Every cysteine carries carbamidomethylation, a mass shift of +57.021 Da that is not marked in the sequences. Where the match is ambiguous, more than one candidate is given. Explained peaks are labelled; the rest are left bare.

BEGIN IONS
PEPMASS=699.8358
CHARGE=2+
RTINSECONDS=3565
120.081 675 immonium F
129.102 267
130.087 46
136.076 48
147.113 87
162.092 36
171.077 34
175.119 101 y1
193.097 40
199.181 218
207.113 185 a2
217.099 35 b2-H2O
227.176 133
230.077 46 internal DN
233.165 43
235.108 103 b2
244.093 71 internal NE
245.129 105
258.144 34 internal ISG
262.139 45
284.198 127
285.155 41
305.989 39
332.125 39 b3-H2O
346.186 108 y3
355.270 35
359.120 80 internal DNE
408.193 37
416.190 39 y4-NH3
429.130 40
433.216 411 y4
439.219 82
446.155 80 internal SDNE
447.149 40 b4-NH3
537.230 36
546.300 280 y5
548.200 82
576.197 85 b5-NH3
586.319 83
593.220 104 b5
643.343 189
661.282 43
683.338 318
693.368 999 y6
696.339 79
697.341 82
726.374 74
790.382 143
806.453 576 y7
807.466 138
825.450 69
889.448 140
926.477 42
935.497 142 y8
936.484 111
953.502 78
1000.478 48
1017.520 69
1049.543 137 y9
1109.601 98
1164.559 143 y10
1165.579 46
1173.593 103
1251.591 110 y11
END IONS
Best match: FSDNEIFISGNR
Reliability: 99%
Next best: none close
Modifications: none | Calculated monoisotopic mass: 1397.6575 Da | Error: -0.4 ppm | Share of listed intensity explained: 56% | Bonds covered: 10 of 11 | Source protein: CoA enzyme activase (CD630_17690, Q186X9) | Location: 620-631 | Observed mass: 1397.657 Da | Stretches of unproven order: G10-N11

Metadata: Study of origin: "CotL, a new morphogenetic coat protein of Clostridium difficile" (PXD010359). The material is from Clostridioides difficile 630. The study characterises CotL, a spore coat protein of Clostridioides difficile needed for assembly of the spore coat and exosporium. Shotgun proteomics of purified spores was used to identify spore proteins. Only one run, from strain 630 spores, is deposited here. Conditions of this sample: strain: 630; material: spores; extract: total spore proteins, urea 8 M. The protease used was trypsin. Fragmentation: HCD; instrument: Q Exactive HF.